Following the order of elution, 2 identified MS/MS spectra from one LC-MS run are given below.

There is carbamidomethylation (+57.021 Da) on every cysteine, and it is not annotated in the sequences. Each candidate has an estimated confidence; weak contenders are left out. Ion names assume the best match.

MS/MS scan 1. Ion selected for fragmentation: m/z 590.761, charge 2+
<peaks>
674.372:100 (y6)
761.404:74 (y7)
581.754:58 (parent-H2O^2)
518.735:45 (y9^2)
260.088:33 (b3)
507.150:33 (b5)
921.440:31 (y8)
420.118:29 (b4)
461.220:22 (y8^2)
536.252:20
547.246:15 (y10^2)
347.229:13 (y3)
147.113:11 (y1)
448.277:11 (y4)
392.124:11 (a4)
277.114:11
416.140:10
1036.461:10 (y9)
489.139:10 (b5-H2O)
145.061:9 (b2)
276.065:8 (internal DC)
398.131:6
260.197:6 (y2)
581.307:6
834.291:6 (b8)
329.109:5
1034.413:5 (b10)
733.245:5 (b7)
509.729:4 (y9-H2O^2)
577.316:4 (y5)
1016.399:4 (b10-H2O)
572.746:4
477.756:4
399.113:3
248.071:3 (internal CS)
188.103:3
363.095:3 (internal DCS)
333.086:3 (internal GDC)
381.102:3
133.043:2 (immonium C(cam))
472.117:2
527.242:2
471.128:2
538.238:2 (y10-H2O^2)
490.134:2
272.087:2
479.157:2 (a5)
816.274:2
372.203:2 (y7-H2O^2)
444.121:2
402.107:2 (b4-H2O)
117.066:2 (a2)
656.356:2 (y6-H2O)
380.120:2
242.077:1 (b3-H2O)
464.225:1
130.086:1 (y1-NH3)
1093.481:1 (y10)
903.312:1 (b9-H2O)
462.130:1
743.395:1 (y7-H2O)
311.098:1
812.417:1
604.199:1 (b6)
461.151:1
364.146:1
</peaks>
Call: SGDCSPETSLK (confidence 99%)
Elemental formula: C46H77N13O21S | Bond coverage: 10 of 10

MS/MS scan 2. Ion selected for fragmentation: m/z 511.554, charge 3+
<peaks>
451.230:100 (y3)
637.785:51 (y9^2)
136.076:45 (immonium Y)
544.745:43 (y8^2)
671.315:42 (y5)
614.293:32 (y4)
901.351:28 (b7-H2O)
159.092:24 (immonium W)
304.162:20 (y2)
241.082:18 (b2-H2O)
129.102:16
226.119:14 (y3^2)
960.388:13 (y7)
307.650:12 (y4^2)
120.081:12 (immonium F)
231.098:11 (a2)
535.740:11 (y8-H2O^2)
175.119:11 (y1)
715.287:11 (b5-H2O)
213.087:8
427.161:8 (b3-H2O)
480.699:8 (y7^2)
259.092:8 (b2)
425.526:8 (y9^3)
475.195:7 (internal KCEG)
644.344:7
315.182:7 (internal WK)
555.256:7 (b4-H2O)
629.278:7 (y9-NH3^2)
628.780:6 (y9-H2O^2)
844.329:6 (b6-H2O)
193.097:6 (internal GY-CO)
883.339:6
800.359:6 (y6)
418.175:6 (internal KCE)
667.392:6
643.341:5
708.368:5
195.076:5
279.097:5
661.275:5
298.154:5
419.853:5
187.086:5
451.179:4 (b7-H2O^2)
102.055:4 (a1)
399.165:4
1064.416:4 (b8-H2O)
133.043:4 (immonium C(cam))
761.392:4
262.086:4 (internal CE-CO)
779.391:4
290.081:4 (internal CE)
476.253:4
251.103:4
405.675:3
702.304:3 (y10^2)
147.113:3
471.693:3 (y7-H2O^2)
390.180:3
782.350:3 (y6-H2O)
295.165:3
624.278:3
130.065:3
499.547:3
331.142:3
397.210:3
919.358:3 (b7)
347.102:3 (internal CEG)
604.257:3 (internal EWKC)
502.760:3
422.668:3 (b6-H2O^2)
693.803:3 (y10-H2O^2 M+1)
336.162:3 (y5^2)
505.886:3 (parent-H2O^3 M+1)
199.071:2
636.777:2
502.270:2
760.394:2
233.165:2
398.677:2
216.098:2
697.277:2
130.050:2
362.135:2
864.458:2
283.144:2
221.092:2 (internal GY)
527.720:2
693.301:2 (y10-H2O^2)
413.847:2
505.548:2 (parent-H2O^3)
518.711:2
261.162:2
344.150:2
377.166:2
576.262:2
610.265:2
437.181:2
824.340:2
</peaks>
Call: EEWKCEGYFER (confidence 99%)
Elemental formula: C68H93N17O22S | Bond coverage: 10 of 10

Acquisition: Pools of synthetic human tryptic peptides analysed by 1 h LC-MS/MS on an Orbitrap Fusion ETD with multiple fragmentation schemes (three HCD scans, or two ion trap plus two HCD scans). Sample conditions: run type: standard. Note that fragmentation was by HCD. Sample: chemically synthesised peptides.